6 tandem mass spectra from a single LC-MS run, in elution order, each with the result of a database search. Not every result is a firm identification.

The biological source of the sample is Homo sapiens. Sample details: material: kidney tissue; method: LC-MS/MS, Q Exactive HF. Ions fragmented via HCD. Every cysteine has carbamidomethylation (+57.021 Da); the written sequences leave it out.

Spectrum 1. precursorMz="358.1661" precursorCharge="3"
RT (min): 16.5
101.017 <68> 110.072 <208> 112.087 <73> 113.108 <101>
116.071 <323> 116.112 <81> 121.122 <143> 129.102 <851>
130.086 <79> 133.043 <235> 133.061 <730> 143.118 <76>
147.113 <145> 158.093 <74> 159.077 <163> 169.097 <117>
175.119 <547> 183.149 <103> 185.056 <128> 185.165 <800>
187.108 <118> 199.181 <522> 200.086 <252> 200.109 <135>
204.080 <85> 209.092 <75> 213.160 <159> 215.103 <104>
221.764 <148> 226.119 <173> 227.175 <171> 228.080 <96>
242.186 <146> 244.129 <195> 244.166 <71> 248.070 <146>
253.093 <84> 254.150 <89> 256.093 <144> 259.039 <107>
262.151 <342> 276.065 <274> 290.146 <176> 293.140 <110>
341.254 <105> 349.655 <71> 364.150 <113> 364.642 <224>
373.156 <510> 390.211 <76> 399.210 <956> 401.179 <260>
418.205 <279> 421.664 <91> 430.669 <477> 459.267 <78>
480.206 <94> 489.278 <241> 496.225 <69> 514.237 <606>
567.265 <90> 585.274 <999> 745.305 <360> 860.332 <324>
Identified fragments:
110.07	imm(H)
112.09	imm(R-NH3)
133.04	imm(C(cam))
158.09	y(1)-NH3
175.12	y(1)
185.17	a(2)
187.11	int VD-CO
200.11	y(3) 2+
213.16	b(2)
215.10	int VD
248.07	int DC-CO
253.09	int DH
262.15	y(2)
276.07	int DC
293.14	y(5) 2+
364.15	y(6)-H2O 2+
364.64	y(6)-NH3 2+
373.16	y(6) 2+
399.21	y(3)
421.66	y(7)-H2O 2+
430.67	y(7) 2+
480.21	y(8) 2+
496.23	y(4)-H2O
514.24	y(4)
567.27	y(5)-H2O
585.27	y(5)
745.31	y(6)
860.33	y(7)
Candidates:
- LVDCADHSR | 0.99
Chemical formula: C42H69N15O16S
Share of listed intensity explained: 55%
Cleavages seen: 8 of 8
Taxon: Homo sapiens

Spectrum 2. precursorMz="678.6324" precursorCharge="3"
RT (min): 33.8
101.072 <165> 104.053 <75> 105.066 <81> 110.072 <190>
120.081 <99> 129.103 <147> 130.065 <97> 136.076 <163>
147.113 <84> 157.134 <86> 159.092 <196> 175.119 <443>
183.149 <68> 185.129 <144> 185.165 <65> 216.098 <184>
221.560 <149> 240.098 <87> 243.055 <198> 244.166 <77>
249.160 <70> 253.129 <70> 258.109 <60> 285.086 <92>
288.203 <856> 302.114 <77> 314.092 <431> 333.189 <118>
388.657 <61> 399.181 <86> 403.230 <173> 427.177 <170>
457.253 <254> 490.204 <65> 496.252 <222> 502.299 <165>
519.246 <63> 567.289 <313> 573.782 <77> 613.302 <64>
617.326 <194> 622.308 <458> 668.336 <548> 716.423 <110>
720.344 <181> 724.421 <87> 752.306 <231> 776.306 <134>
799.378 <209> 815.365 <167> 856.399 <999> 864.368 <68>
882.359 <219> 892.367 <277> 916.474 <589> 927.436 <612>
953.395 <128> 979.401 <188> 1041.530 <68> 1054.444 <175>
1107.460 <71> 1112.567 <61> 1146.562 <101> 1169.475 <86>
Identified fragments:
101.07	imm(Q)
104.05	imm(M)
136.08	imm(Y)
175.12	y(1)
333.19	y(3)
490.20	b(9) 2+
496.25	y(4)
519.25	y(10)-H2O 2+
567.29	y(5)
668.34	y(6)
799.38	y(7)
856.40	y(8)
864.37	a(8)
892.37	b(8)
927.44	y(9)
979.40	b(9)
1107.46	b(10)
Candidates:
- Q[Deamidated]MGTNKCASQAGMTAYGTR | 0.60
- QMGTN[Deamidated]KCASQAGMTAYGTR | 0.35
Localization is not certain.
Taxon: Homo sapiens

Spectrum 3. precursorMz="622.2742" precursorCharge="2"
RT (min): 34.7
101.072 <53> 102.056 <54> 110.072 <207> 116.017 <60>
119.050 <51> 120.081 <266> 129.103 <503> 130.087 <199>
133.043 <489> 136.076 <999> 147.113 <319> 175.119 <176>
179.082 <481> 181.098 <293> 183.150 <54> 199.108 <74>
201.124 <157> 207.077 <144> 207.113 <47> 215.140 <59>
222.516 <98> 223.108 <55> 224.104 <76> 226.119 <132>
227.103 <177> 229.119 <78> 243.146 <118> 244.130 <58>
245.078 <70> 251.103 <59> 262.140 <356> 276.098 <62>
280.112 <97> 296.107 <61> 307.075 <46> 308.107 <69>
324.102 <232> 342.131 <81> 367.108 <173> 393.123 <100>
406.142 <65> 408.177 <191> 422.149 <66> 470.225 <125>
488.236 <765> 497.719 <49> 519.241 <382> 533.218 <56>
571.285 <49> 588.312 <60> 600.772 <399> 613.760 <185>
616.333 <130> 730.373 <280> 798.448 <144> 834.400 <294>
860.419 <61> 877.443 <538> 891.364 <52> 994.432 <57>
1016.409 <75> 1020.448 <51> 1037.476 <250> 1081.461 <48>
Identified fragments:
102.06	imm(E)
120.08	imm(F)
129.10	y(1)-H2O
130.09	y(1)-NH3
133.04	imm(C(cam))
136.08	imm(Y)
147.11	y(1)
179.08	a(1)
199.11	int PE-CO
207.08	b(1)
227.10	int PE
243.15	int NK
244.13	y(2)-H2O
245.08	int ED
262.14	y(2)
280.11	int CF-CO
308.11	int CF
342.13	int PED
367.11	b(2)
422.15	int CFN
470.23	y(4)-H2O
488.24	y(4)
519.24	y(8) 2+
613.76	precursor-NH3 2+
616.33	y(5)
730.37	y(6)
860.42	y(7)-NH3
877.44	y(7)
1020.45	y(8)-NH3
1037.48	y(8)
Candidates:
- [Carbamyl]-YCFNKPEDK | 0.99
Chemical formula: C54H78N14O18S
Share of listed intensity explained: 67%
Cleavages seen: 7 of 8
Taxon: Homo sapiens

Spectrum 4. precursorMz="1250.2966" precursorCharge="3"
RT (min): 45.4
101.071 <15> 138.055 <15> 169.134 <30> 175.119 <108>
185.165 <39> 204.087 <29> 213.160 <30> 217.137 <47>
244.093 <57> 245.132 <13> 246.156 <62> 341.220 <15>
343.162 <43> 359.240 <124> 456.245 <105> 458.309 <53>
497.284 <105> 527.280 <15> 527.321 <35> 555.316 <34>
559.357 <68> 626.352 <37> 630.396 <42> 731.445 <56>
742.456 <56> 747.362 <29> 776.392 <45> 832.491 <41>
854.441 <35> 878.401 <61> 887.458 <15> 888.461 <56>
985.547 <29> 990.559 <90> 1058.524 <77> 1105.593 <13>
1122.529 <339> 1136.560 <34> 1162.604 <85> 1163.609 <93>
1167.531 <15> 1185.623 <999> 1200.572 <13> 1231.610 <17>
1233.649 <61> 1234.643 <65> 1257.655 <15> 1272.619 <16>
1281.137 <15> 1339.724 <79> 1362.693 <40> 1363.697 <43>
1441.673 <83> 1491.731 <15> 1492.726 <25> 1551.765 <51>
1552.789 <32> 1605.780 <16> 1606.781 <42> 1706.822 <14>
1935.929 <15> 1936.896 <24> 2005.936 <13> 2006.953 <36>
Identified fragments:
101.07	imm(Q)
175.12	y(1)
185.17	int LV-CO
213.16	int LV
244.09	int QD
246.16	y(2)
341.22	int LVQ
343.16	int VQD
359.24	y(3)
456.25	int LVQD
458.31	y(4)
559.36	y(5)
630.40	y(6)
731.45	y(7)
832.49	y(8)
990.56	y(10)
1105.59	y(11)
1162.60	y(12)
1163.61	y(12) isotope
1185.62	b(21)-NH3 2+
1233.65	y(13)
1234.64	y(13) isotope
1362.69	y(14)
1363.70	y(14) isotope
1491.73	y(15)
1492.73	y(15) isotope
1551.77	b(29)-NH3 2+
1605.78	y(16)
1706.82	y(17)
2005.94	y(20)
Candidates:
- [Carbamyl]-KDKYKNIGAKLVQDVANNTNEEAGDGTTTATVLAR | 0.90
Chemical formula: C157H262N48O58
Share of listed intensity explained: 62%
Cleavages seen: 17 of 34
Taxon: Homo sapiens

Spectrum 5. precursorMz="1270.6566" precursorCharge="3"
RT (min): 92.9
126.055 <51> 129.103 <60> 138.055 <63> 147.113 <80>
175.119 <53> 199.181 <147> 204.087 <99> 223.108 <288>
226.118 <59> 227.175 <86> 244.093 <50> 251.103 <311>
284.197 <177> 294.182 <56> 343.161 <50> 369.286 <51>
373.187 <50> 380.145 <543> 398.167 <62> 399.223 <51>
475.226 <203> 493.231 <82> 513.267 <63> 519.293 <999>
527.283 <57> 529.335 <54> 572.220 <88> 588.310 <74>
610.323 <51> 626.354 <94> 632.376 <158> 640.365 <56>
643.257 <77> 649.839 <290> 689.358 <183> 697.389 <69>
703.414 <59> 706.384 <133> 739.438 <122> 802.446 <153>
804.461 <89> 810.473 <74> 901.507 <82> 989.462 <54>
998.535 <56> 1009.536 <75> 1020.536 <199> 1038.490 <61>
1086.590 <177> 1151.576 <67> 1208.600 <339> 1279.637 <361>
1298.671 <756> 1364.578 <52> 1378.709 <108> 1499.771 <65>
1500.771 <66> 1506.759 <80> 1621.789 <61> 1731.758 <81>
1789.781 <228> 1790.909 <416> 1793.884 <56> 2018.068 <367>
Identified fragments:
129.10	y(1)-H2O
147.11	y(1)
226.12	int PGA
284.20	int IIG
294.18	y(2)
343.16	int DQV
373.19	int PGAF
399.22	int IGLD
519.29	y(5)
632.38	y(6)
703.41	y(7)
804.46	y(8)
1009.54	y(20) 2+
1020.54	y(10)
1151.58	y(11)
1208.60	y(12)
1279.64	y(13)
1378.71	y(14)
1506.76	y(15)
1621.79	y(16)
2018.07	y(20)
Candidates:
- SSDKFVSELWKDVDRIIGLDQVAGMSETALPGAFK | 0.90
Chemical formula: C170H269N43O54S
Share of listed intensity explained: 38%
Cleavages seen: 14 of 34
Taxon: Homo sapiens

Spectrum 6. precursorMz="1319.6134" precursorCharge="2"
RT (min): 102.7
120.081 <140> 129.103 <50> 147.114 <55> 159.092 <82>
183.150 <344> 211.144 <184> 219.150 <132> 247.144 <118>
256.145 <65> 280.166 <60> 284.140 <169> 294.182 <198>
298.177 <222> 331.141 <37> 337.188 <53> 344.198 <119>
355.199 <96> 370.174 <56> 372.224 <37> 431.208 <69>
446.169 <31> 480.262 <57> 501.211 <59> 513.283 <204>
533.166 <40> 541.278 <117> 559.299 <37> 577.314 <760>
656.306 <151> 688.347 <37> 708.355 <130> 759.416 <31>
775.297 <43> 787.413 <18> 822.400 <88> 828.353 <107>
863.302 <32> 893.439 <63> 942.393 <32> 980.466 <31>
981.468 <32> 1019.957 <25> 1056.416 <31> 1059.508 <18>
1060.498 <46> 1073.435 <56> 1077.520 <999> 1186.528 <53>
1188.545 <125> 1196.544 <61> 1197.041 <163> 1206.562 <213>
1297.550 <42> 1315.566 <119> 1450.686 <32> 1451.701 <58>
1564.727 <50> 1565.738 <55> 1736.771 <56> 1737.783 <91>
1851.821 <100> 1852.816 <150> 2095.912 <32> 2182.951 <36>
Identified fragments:
120.08	imm(F)
129.10	y(1)-H2O
147.11	y(1)
159.09	imm(W)
183.15	int PI-CO
211.14	int PI
219.15	a(2)
247.14	b(2)
256.15	int PW-CO
280.17	int PIS-H2O
284.14	int PW
294.18	y(2)
298.18	int PIS
331.14	int SGW
344.20	b(3)
355.20	int PISG
370.17	int PSAN
431.21	int PWF
446.17	int SGWN[Deamidated]
480.26	y(3)
501.21	int PSANM
541.28	int PISGW
559.30	y(4)-H2O
577.31	y(4)
656.31	int PISGWN[Deamidated]
708.36	y(5)
759.42	a(7)
787.41	b(7)
822.40	y(6)
893.44	y(7)
980.47	y(8)
981.47	y(8) isotope
1059.51	y(9)-H2O
1060.50	y(9)-NH3
1077.52	y(9)
1188.55	b(11)
1196.54	y(21) 2+
1197.04	y(21) 2+ isotope
1206.56	y(10)
1450.69	y(12)
1564.73	y(13)
1565.74	y(13) isotope
1736.77	y(15)
1737.78	y(15) isotope
1851.82	y(16)
1852.82	y(16) isotope
Candidates:
- FVPISGWN[Deamidated]GDNMLEPSANMPWFK | 0.90
- FVPISGWNGDN[Deamidated]MLEPSANMPWFK | 0.05
Localization is not certain.
Chemical formula: C122H172N28O34S2
Share of listed intensity explained: 85%
Cleavages seen: 16 of 22